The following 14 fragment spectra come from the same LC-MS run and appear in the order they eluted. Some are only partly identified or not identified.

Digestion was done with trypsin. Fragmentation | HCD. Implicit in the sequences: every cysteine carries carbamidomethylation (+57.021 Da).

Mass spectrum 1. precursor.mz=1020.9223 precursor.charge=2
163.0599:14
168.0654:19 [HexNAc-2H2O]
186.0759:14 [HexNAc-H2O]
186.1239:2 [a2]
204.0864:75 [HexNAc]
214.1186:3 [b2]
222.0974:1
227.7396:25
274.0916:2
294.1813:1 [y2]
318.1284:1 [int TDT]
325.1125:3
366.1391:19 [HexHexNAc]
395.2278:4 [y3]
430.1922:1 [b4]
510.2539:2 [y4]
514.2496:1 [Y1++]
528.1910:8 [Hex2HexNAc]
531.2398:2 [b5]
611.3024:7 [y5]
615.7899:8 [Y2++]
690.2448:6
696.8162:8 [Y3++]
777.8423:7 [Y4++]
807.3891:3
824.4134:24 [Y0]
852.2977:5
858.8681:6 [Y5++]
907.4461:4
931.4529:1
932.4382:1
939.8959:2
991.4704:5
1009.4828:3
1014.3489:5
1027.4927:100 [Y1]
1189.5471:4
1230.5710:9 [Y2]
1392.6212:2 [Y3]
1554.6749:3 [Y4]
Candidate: N(HexNAc2Hex5)VTDTFK - fairly confident

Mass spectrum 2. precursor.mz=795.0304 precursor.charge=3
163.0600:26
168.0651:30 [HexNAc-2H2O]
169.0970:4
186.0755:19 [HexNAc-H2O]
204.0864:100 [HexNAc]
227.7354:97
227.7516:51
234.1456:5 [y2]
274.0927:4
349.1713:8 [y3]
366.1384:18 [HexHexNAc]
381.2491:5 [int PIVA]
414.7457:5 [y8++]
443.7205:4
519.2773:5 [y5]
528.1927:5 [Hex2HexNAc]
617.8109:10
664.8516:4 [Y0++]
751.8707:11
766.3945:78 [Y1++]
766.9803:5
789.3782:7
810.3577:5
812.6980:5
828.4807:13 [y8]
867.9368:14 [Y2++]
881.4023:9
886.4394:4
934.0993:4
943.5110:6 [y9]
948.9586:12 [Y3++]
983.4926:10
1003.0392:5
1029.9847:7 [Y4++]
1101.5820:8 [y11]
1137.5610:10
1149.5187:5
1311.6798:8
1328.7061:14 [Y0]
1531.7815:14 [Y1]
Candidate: LN(HexNAc2Hex4)GTDPIVAVDSK - fairly confident

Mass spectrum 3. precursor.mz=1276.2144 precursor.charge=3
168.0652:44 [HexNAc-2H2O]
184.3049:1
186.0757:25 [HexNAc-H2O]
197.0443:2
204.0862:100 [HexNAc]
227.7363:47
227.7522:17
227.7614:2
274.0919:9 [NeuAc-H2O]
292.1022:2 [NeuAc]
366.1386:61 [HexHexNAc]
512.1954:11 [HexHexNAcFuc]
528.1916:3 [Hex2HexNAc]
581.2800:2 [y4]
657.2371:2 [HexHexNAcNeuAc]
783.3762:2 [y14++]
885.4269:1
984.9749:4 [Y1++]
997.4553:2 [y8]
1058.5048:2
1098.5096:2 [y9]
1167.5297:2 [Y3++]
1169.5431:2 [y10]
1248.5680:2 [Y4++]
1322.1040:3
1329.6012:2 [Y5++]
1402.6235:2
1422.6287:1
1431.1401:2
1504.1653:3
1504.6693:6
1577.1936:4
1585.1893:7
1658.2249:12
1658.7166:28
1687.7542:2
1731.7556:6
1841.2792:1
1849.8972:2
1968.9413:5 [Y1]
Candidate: ISPGKN(HexNAc4Hex5Fuc1NeuAc1)ATGMEVGWYR via the M+1 peak - fairly confident

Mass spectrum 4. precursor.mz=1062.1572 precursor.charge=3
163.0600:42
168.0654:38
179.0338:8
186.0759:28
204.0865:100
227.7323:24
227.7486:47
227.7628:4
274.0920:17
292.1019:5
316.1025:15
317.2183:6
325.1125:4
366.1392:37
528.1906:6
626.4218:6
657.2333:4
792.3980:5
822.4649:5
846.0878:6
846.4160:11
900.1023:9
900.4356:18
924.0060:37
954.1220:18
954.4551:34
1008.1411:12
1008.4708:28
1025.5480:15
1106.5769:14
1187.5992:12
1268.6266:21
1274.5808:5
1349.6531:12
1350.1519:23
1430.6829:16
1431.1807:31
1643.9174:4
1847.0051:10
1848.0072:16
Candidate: none found

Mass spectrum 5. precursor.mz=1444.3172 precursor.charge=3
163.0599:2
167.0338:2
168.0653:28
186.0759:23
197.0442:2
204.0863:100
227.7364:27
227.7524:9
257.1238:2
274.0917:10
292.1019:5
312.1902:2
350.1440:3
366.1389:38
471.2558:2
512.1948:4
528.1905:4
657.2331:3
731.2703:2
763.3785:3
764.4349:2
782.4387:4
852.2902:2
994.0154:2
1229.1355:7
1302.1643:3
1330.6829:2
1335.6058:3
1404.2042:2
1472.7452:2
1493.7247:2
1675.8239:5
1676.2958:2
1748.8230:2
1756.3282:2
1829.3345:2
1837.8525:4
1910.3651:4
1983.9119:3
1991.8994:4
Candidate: no confident match

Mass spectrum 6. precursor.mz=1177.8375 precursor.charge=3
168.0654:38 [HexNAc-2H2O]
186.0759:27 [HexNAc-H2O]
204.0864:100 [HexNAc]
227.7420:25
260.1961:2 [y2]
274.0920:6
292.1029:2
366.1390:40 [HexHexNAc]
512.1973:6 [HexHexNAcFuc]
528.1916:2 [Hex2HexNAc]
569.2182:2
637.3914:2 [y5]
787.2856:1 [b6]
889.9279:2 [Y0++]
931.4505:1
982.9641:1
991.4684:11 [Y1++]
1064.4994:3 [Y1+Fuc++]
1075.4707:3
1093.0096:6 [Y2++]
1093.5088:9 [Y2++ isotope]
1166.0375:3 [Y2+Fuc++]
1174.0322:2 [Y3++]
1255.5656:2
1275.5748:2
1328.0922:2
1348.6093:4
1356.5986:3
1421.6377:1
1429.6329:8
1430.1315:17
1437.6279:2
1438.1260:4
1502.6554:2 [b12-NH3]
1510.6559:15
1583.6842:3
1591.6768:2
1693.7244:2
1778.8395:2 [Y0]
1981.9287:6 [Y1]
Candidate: WSCDHTQNITYLLK plus an N-glycan near 1753 Da; its composition is open - fairly confident

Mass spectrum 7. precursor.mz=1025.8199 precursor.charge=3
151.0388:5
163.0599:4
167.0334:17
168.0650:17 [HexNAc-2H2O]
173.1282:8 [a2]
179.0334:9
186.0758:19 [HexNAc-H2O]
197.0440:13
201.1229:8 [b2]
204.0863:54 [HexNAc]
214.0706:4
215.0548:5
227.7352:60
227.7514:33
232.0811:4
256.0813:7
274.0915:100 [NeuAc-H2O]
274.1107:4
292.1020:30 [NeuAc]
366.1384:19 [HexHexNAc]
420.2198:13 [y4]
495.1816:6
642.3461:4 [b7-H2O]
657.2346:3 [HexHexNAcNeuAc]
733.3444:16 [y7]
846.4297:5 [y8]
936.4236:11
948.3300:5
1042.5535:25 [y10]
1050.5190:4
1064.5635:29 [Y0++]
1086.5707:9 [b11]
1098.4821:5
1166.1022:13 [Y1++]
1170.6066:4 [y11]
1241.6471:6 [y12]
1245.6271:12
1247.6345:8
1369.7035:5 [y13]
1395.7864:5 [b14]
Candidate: TVLTGTSVQAQPVLPTDSASR and O-linked sugar of composition HexNAc1Hex1NeuAc2 (+947.323 Da), position not fixed by the fragments - fairly confident

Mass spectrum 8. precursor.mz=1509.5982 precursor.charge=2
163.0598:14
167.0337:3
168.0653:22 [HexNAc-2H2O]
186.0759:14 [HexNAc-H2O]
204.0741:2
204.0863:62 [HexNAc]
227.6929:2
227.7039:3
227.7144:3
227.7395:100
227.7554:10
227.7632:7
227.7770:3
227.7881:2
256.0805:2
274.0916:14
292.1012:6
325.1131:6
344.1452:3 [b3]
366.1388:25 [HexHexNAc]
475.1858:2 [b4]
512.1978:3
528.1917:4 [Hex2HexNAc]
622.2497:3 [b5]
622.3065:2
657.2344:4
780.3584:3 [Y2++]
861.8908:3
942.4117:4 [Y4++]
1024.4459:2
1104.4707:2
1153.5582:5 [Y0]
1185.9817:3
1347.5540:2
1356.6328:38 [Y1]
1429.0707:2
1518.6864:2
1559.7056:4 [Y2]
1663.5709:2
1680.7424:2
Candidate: DLDMFINASK with an N-glycan of about 1865 Da, composition not settled - fairly confident

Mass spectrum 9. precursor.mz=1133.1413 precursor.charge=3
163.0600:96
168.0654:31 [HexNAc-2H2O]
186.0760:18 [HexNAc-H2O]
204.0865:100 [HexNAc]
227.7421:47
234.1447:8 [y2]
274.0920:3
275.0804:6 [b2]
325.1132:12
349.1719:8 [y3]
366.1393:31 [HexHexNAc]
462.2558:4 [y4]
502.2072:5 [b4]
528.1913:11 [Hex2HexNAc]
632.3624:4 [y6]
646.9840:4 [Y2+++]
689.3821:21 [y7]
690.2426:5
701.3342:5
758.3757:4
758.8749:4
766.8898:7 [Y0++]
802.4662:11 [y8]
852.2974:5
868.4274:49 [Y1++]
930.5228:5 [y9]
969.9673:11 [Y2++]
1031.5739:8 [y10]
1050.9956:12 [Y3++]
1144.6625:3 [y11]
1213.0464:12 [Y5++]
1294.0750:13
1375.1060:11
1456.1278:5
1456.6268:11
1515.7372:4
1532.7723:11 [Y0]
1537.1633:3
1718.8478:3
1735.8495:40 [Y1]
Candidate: NCNLTQIGGLIDSK plus an N-glycan near 1865 Da; its composition is open - fairly confident

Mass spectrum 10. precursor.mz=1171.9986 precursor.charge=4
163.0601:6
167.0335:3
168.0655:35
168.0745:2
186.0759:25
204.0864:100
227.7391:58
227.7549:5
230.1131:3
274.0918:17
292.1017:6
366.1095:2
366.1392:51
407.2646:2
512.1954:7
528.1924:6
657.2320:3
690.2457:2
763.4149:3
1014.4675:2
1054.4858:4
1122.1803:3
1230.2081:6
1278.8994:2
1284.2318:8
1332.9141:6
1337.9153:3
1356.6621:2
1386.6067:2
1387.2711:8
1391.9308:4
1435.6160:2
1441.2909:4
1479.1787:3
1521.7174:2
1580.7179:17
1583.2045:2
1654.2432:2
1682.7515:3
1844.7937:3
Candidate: no reliable match

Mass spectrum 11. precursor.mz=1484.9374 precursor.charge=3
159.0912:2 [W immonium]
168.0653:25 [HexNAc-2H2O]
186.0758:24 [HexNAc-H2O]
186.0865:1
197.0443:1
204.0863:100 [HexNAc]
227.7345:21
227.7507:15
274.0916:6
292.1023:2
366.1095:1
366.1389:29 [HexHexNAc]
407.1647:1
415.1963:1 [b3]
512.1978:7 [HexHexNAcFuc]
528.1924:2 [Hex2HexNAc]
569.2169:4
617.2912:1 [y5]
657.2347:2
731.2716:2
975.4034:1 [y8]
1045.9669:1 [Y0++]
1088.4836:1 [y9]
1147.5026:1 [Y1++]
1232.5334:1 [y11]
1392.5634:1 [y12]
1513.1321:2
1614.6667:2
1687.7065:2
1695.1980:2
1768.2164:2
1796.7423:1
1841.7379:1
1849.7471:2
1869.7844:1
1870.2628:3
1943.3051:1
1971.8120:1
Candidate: LDWLGNCSGLNDESYGYK with an N-glycan of about 2362 Da, composition not settled - fairly confident

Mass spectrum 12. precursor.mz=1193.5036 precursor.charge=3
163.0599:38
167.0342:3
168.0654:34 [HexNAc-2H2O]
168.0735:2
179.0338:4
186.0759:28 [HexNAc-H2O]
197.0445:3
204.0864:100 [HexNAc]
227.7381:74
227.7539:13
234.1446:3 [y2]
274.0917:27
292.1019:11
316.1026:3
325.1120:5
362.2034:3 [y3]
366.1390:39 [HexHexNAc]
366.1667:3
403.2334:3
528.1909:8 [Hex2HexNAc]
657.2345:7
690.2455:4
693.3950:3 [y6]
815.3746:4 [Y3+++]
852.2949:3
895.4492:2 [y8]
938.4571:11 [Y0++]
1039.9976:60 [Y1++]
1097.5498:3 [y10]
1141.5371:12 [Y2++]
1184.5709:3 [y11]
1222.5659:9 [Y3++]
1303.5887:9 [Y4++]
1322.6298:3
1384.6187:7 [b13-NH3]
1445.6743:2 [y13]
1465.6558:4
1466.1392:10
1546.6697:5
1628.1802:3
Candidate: YPGIFNSTTSDAFLQSK plus an N-glycan near 1703 Da; its composition is open - fairly confident

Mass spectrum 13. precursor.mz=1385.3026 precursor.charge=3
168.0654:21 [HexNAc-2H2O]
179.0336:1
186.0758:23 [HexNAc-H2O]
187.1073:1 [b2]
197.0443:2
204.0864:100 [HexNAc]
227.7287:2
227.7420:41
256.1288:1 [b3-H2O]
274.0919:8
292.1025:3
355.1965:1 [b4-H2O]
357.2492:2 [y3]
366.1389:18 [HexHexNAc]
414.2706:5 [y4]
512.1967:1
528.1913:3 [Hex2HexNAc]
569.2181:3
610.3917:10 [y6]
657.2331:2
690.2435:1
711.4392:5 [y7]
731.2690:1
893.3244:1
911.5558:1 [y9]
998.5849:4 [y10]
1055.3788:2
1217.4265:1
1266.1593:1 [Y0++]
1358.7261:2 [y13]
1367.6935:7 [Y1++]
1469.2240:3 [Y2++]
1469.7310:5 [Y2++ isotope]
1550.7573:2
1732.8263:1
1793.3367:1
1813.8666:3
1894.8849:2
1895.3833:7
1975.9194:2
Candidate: SVSVAAGDSATLNCTVSSLTPVGPIK plus an N-glycan near 1623 Da; its composition is open - fairly confident

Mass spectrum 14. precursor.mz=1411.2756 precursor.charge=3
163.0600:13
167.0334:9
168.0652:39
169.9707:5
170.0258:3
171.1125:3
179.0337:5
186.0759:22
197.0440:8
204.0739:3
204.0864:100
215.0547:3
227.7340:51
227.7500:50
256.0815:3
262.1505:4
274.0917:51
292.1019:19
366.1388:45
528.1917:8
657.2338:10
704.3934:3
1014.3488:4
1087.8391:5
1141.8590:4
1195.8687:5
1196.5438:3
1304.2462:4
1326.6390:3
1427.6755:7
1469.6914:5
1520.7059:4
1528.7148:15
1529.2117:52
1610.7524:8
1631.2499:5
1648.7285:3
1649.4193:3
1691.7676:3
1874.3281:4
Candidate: unassigned